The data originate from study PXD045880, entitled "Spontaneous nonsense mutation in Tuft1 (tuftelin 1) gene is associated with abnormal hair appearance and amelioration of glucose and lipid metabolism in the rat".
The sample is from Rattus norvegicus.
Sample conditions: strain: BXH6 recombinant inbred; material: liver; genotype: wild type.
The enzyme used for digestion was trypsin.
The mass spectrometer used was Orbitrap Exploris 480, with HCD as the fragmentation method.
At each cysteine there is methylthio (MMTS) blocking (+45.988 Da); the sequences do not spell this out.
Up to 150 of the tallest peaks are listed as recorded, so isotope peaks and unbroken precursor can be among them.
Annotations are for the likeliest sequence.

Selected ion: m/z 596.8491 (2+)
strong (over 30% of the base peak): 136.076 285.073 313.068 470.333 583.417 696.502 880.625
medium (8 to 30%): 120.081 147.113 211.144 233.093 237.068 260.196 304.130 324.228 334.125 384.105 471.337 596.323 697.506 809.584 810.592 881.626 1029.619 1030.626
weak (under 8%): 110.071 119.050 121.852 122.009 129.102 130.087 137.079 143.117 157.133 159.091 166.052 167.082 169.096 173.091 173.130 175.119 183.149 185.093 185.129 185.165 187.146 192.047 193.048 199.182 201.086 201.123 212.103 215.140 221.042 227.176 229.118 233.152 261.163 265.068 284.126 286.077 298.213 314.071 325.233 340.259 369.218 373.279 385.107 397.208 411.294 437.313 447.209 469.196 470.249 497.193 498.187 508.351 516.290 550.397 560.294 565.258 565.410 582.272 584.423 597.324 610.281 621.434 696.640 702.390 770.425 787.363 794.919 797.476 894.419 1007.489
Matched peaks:
* 129.102 = y1-H2O
* 130.087 = y1-NH3
* 136.076 = imm Y
* 137.079 = imm Y isotope
* 147.113 = y1
* 157.133 = int(AL-CO)
* 183.149 = int(LP-CO)
* 185.129 = int(AL)
* 193.048 = int(CA-CO)
* 199.182 = int(LL-CO)
* 211.144 = int(LP)
* 221.042 = int(CA)
* 227.176 = int(LL)
* 260.196 = y2
* 285.073 = a2
* 286.077 = a2 isotope
* 298.213 = int(ALL)
* 313.068 = b2
* 314.071 = b2 isotope
* 324.228 = int(LLP)
* 325.233 = int(LLP) isotope
* 334.125 = int(CAL)
* 340.259 = int(LLL)
* 373.279 = y3
* 384.105 = b3
* 385.107 = b3 isotope
* 411.294 = int(ALLL)
* 437.313 = int(LLLP)
* 447.209 = int(CALL)
* 469.196 = a4
* 470.333 = y4
* 471.337 = y4 isotope
* 497.193 = b4
* 583.417 = y5
* 584.423 = y5 isotope
* 696.502 = y6
* 697.506 = y6 isotope
* 809.584 = y7
* 810.592 = y7 isotope
* 880.625 = y8
* 881.626 = y8 isotope
* 1029.619 = y9
* 1030.626 = y9 isotope
Top hit: YCALLLPLLK
Estimated probability: 0.99
Chemical formula: C57H97N11O12S2; Precursor error: +6.4 ppm; Bond coverage: 9 of 9; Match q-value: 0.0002; Protein match: Translation initiation factor eIF2B subunit epsilon (Eif2b5, Q64350); Protein positions: 612-621; Precursor neutral mass: 1191.684 Da